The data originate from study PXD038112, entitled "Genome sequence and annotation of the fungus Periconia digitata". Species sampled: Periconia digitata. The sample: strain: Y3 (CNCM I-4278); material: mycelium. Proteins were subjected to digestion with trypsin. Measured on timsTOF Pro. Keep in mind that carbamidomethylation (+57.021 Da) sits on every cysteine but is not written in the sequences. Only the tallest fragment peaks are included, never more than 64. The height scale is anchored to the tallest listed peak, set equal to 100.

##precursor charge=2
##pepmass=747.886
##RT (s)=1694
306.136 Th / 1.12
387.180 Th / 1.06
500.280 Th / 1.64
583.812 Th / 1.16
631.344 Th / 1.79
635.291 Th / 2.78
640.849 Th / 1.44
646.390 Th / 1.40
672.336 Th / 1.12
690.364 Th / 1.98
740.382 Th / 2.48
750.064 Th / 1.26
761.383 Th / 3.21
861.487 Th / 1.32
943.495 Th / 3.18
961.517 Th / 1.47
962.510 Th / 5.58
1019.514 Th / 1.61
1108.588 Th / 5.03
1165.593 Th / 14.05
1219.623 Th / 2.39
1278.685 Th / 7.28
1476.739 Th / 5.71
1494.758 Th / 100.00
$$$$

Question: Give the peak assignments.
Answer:
387.180	b4
500.280	y4-H2O
631.344	y11-NH3^2
635.291	b6
690.364	y12^2
761.383	y6
943.495	y8-H2O
961.517	y8
1108.588	y9
1165.593	y10
1219.623	b11
1278.685	y11
1494.758	parent

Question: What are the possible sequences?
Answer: DTLGFTVDKIEEK
How sure: 0.99

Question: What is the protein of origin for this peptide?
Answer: N-acetyltransferase domain-containing protein (PDIGIT_LOCUS11078, A0A9W4UJU6), residues 134 to 146.